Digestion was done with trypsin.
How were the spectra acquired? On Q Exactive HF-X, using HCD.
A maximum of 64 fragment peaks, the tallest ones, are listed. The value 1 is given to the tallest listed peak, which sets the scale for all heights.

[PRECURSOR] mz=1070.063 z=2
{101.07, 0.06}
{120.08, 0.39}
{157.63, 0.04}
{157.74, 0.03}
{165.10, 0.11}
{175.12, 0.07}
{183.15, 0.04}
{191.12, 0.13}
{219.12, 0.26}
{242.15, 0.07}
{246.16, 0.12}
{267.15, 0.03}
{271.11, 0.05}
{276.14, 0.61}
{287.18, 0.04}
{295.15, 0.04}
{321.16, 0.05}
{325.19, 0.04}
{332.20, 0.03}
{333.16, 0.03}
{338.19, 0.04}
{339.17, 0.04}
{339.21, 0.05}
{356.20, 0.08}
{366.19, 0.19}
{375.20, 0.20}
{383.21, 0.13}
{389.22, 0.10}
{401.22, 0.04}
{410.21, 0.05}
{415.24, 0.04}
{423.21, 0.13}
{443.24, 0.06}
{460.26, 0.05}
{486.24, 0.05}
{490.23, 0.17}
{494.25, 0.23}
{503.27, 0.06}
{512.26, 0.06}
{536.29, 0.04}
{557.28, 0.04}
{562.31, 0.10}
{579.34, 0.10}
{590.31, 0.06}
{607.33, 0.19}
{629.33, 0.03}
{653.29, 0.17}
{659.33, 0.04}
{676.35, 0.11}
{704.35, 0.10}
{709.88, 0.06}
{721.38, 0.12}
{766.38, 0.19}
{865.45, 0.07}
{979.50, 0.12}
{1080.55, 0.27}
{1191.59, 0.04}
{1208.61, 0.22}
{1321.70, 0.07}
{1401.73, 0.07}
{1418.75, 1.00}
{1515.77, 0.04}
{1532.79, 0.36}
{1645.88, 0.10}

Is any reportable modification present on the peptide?
No, none to report.

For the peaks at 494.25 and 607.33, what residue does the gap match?
The step is 113.08; leucine or isoleucine (L/I) has residue mass 113.08 and matches it.

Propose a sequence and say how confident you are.
AFFQLNPIQTNVLYDEAR, 99%

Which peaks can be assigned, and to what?
1418.75: y12
276.14: int FQ
120.08: F immonium
1532.79: y13
1080.55: y9
219.12: b2
494.25: b4
1208.61: y10
375.20: y3
607.33: b5
766.38: y6
366.19: b3
490.23: y4
191.12: a2
423.21: int FFQ
246.16: y2
721.38: b6
979.50: y8
579.34: a5
1645.88: y14
704.35: b6-17
389.22: int FQL
356.20: int QLN
242.15: int QL
175.12: y1
1321.70: y11
1401.73: y12-17
865.45: y7
709.88: y12^2+
503.27: int FQLN
590.31: b5-17
101.07: Q immonium
339.21: int PIQ
536.29: int FFQL
1191.59: y10-17
1515.77: y13-17
295.15: int FF
325.19: int LNP
267.15: int FF-28

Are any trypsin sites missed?
There are none.